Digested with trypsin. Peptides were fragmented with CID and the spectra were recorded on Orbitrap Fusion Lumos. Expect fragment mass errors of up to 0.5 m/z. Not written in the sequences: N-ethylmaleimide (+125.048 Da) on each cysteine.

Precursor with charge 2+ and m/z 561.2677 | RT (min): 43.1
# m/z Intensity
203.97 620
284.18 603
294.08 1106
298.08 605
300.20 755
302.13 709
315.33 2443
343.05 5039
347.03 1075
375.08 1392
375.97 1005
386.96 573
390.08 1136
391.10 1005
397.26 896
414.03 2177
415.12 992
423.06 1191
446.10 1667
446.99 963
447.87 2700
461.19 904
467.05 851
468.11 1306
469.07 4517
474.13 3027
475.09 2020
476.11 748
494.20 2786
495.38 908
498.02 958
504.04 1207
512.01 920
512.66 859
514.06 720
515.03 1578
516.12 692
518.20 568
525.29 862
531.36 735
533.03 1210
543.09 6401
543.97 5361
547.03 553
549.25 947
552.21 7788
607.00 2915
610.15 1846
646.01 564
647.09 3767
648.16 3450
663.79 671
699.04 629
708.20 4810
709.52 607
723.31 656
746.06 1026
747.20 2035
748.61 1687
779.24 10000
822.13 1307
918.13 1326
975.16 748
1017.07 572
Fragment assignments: 294.08 -> y(2) +FK, 423.06 -> y(3) +E, 494.20 -> y(4) +A, 708.20 -> y(6) +TI, 779.24 -> y(7) +A, 390.08 -> y(7)(2+), 504.04 -> y(8)(2+) +C, 343.05 -> b(2) +NC, 414.03 -> b(3) +A, 515.03 -> b(4) +T, 699.04 -> b(6) +IA, 975.16 -> b(8) +EF, 498.02 -> b(4)-NH3, 610.15 -> b(5)-H2O, 552.21 -> precursor-H2O(2+), 495.38 -> y(4) M+1, 516.12 -> b(4) M+1
Rank 1: NCATIAEFK
ID confidence: 0.99
Mods: only the fixed ones | Calculated monoisotopic mass: 1120.5223 Da | Backbone bonds with an ion: 8 of 8 | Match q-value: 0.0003 | Measured neutral mass: 1120.521 Da | Order not fixed by the main ion series: none